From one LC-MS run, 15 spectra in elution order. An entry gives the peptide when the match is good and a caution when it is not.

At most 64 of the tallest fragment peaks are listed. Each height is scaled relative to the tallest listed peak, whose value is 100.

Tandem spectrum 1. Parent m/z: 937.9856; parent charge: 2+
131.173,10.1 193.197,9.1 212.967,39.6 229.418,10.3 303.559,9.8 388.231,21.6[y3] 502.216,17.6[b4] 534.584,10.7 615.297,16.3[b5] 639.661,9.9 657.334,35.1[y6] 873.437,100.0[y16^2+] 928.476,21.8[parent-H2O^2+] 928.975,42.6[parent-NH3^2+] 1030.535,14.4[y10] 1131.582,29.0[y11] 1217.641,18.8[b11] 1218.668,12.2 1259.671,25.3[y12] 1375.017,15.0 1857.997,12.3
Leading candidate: KEEDIKTTSGKPGDNVR isolated at M+1
Probability: 90%
Protein's organism: Bos taurus

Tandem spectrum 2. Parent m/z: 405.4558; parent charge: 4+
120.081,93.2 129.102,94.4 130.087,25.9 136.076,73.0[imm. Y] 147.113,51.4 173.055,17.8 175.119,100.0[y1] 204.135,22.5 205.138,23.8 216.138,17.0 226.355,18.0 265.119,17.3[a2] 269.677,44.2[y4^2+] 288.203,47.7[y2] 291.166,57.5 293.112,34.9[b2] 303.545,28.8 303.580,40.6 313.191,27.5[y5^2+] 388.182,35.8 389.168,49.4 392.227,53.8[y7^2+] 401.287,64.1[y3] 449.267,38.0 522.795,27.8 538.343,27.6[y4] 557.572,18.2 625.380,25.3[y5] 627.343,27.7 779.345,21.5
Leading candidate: YENSNNLGTSHLLR isolated at M+1
Probability: 98%

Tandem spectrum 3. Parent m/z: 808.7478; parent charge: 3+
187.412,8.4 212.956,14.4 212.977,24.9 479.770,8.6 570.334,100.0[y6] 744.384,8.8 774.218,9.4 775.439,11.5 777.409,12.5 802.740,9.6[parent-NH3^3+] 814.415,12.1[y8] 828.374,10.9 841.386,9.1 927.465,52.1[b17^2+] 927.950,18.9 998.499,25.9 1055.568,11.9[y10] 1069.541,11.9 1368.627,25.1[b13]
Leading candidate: SEGVERGPEQEAVKLEDPGGLAR isolated at M+1
Probability: 60%

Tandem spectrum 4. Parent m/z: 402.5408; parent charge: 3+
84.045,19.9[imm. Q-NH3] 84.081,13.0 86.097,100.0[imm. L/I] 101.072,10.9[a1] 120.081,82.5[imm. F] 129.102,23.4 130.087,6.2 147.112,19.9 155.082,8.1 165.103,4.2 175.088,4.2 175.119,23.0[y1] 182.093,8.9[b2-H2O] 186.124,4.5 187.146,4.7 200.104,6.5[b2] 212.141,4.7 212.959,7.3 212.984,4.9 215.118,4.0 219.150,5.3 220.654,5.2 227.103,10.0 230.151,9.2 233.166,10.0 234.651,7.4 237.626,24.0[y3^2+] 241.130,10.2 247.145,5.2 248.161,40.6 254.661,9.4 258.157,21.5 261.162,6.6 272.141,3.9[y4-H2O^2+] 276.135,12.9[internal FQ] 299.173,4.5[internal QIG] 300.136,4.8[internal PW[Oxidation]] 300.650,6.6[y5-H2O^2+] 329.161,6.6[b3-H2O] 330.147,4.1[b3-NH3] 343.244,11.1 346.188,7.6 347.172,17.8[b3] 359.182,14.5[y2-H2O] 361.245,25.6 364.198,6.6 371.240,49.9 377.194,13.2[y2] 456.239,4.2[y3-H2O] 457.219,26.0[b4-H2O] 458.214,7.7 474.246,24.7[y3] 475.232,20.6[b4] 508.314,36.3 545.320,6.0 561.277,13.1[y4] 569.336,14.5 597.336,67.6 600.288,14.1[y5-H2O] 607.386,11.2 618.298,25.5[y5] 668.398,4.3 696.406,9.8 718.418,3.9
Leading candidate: QAFQIGSPW[Oxidation]R
Probability: 75%

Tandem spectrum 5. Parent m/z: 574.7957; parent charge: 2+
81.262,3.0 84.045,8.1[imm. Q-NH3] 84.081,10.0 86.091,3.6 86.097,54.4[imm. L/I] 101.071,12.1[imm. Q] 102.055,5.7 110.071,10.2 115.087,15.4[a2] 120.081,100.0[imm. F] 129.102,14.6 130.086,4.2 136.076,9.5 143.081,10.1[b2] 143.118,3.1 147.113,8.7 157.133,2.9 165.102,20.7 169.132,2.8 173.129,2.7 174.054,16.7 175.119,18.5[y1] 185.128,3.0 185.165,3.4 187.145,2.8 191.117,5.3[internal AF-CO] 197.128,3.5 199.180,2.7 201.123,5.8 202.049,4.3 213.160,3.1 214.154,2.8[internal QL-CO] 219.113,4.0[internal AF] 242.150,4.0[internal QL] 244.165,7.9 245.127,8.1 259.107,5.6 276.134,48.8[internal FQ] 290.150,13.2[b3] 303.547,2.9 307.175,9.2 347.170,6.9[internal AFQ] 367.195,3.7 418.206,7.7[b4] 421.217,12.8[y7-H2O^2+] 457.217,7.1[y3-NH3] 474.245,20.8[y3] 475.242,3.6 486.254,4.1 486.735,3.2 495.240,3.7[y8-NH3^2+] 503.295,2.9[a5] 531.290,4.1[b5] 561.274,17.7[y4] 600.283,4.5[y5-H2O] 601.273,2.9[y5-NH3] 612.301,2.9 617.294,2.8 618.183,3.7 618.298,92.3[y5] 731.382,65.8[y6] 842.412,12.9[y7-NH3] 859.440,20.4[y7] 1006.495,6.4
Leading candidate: AAFQLGSPW[Oxidation]R
Probability: 70%

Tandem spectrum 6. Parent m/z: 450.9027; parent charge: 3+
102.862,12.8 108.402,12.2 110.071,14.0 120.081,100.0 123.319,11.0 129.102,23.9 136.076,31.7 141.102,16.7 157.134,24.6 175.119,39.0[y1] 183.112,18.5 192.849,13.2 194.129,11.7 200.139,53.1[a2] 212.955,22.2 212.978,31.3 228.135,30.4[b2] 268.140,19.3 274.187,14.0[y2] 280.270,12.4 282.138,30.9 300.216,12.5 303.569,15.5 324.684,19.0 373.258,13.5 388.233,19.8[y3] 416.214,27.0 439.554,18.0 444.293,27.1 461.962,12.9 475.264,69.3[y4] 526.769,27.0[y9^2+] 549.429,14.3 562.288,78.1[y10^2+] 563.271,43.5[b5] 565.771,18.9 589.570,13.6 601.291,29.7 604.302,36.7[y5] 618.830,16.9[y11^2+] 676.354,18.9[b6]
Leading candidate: NLALELAESNVR + a sodium ion in place of a proton (+21.982 Da) (site open)
Probability: 90%
Protein's organism: Bos taurus

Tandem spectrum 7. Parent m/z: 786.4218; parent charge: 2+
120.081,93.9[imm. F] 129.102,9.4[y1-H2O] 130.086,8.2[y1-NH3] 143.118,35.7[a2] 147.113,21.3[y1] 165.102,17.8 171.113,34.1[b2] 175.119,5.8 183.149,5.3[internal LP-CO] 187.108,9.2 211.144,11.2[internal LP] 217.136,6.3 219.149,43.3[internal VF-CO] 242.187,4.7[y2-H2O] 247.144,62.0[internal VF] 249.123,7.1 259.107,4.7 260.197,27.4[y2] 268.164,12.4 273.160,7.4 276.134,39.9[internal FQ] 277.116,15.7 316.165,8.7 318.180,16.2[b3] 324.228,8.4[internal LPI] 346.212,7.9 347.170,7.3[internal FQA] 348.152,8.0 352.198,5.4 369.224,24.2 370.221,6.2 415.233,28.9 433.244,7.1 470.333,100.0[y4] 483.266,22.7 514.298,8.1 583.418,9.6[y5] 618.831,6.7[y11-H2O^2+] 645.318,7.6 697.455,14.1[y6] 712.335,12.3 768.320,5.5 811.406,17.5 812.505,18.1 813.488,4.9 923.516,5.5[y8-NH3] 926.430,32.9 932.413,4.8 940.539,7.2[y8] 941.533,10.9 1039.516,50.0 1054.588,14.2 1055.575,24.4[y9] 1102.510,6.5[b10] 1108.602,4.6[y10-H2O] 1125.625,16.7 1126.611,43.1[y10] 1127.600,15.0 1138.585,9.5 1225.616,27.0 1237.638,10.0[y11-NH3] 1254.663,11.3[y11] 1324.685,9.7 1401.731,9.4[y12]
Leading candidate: AVFQAN[Deamidated]QDNLPILK
Probability: 75%
Other possibilities: AVFQANQ[Deamidated]DNLPILK 15%
Positional isomers that this scan does not fully resolve.
Protein's organism: Bos taurus

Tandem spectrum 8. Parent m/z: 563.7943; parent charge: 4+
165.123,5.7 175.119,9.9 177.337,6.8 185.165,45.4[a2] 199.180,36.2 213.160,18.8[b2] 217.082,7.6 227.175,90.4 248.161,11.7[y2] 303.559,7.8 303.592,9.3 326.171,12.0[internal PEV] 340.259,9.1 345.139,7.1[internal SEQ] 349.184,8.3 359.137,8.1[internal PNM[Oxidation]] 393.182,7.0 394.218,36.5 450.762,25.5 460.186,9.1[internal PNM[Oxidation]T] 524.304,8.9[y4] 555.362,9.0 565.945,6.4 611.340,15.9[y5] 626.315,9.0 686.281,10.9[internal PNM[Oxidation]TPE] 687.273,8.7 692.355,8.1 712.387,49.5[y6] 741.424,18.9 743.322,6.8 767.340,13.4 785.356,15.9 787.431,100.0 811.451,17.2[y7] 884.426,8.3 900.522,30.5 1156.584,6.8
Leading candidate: LVPNM[Oxidation]TPEVVSEQVTSYLTK isolated at M+1
Probability: 85%
Protein's organism: Bos taurus

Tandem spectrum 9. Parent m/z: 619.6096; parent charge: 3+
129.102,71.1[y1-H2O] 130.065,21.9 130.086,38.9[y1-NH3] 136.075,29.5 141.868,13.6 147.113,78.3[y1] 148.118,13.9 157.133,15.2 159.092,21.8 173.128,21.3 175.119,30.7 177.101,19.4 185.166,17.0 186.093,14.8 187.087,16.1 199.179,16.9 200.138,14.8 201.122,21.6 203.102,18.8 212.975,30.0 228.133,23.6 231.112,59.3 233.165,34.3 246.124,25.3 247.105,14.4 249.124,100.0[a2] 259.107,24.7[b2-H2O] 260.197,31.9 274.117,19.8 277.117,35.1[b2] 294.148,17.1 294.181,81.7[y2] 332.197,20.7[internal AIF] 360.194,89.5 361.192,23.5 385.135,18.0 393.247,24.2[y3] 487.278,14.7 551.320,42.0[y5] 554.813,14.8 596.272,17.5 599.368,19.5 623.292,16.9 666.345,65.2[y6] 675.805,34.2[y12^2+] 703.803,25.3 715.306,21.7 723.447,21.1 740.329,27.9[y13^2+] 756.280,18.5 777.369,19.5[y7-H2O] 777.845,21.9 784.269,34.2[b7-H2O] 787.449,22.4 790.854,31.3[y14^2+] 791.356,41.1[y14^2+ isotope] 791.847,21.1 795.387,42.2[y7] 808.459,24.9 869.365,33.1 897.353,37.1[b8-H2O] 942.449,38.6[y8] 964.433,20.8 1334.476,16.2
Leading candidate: EFTEDSAIFEDGTVFK, carrying a sodium ion in place of a proton (+21.982 Da) at an undetermined site
Probability: 90%
Protein's organism: Bos taurus

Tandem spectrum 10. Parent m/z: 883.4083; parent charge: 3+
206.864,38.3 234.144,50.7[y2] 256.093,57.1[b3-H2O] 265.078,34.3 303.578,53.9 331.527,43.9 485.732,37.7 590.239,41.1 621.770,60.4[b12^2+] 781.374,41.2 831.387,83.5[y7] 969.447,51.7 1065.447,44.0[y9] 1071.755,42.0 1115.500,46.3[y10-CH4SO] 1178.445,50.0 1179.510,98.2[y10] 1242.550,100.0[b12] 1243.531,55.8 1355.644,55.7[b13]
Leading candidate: ASDPDEAKLAEDILNSM[Oxidation]FEASYSK isolated at M+1
Probability: 90%
Protein's organism: Bos taurus

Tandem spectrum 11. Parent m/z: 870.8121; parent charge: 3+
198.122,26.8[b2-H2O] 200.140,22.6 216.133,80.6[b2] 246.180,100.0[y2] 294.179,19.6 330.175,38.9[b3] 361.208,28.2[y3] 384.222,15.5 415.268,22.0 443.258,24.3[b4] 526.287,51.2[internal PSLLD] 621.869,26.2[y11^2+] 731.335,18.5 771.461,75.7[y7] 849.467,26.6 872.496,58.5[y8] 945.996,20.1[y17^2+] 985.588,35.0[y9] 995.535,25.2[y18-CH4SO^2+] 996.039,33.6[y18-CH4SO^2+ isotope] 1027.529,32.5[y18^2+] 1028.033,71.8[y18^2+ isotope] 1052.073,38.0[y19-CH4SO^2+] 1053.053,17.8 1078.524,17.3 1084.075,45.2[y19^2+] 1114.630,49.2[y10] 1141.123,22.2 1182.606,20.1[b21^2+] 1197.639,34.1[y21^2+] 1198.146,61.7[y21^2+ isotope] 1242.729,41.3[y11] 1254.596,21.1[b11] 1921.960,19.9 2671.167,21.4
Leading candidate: SKNILYM[Oxidation]ASETIKELTPSLLDVK isolated at M+1
Probability: 99%

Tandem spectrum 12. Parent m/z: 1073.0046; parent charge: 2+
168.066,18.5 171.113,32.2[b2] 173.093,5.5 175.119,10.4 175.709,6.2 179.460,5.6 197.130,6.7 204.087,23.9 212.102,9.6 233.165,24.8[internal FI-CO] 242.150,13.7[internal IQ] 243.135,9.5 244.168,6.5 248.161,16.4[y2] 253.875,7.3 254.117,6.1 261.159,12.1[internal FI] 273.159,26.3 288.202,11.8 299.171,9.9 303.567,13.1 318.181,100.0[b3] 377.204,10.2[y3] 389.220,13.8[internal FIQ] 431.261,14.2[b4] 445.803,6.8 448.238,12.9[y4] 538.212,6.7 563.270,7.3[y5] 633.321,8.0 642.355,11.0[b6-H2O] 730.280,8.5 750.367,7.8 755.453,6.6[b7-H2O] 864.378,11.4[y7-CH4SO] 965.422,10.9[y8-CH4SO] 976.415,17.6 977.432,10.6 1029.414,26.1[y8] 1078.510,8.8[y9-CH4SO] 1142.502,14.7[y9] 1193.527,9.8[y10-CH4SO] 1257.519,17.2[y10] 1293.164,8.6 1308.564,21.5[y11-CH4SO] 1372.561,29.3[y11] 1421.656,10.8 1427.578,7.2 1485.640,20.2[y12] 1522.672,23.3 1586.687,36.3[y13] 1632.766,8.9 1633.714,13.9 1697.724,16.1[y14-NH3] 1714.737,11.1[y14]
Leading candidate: AVFIQTLDDLTW[Dioxidation]M[Oxidation]DAETK
Probability: 90%
Protein's organism: Bos taurus

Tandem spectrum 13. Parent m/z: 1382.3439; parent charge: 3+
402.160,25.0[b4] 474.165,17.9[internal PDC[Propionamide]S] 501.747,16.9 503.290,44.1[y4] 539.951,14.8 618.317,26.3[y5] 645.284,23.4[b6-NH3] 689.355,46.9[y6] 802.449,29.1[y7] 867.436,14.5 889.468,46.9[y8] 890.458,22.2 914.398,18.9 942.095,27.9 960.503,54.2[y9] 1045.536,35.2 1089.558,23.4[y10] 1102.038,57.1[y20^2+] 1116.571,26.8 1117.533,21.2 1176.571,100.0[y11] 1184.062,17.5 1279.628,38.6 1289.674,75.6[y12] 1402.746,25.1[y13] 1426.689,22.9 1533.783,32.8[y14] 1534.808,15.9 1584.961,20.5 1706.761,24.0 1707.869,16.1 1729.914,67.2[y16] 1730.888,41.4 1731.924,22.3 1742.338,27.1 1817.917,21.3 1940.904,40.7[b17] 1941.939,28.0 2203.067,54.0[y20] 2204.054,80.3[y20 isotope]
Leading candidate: ASNEIFPSLDKNYQVAYPDC[Propionamide]SPVMILSEASLADLNTR isolated at M+2
Probability: 85%
Protein's organism: Bos taurus

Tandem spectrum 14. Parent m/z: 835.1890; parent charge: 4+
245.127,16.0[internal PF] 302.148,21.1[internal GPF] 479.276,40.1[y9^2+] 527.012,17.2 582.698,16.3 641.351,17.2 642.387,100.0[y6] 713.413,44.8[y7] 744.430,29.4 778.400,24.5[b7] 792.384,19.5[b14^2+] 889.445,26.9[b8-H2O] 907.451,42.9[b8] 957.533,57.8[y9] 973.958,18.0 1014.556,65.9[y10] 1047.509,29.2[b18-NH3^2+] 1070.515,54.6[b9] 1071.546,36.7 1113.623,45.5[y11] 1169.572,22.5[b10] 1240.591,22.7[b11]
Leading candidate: EALDHLVEYVAQNTPIMWLVGPFAPGIVEK isolated at M+1
Probability: 90%
Protein's organism: Bos taurus

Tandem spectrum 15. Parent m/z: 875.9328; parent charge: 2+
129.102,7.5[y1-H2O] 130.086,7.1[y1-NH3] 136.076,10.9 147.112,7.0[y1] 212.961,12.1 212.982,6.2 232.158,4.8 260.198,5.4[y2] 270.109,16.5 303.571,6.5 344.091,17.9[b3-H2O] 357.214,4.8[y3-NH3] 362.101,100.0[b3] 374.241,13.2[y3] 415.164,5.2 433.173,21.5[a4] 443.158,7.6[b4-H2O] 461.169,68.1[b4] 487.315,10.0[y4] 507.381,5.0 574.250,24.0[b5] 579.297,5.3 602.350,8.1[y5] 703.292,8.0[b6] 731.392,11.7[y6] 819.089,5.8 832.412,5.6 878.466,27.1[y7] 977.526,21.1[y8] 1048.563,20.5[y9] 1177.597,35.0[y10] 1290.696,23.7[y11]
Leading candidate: [Formyl]-ADM[Oxidation]VIEAVFEDLNLK
Probability: 90%

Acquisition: The sample comes from Bos taurus. Sample details: strain: German Holstein; material: kidney cortex and medulla; medium: total mixed ration, 15% crude protein. The peptides come from proteins digested with trypsin. These spectra were measured on Q Exactive HF.